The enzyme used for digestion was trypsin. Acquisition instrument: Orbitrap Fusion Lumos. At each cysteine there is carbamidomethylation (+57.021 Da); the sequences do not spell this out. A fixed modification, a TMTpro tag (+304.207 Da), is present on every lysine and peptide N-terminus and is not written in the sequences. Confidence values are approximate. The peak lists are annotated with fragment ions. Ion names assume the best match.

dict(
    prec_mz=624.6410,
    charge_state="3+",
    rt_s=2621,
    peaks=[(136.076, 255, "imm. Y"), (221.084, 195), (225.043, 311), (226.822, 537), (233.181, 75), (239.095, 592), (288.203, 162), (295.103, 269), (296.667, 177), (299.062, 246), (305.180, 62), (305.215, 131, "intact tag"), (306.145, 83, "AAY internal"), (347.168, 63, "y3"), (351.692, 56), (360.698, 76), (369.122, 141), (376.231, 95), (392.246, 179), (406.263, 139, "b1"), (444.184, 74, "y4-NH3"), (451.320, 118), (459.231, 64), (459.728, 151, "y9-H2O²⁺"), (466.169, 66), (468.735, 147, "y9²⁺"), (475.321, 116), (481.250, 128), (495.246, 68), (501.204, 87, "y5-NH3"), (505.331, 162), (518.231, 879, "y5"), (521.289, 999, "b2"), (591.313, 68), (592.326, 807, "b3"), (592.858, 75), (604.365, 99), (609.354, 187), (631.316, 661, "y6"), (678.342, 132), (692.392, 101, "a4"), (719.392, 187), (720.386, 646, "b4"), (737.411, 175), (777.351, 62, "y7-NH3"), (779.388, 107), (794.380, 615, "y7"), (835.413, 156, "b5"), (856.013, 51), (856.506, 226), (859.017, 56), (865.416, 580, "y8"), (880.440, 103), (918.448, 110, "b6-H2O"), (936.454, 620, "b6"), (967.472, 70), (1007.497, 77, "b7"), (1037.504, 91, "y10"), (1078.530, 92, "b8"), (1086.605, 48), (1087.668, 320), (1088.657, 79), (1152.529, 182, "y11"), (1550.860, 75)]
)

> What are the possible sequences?
TDAQN(+0.98)TAAYIGNGDR [99%]

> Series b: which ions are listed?
b1, b2, b3, b4, b5, b6, b7 and b8.

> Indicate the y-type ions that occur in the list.
y3, y5, y6, y7, y8, y9, y10 and y11.

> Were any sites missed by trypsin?
No site was missed.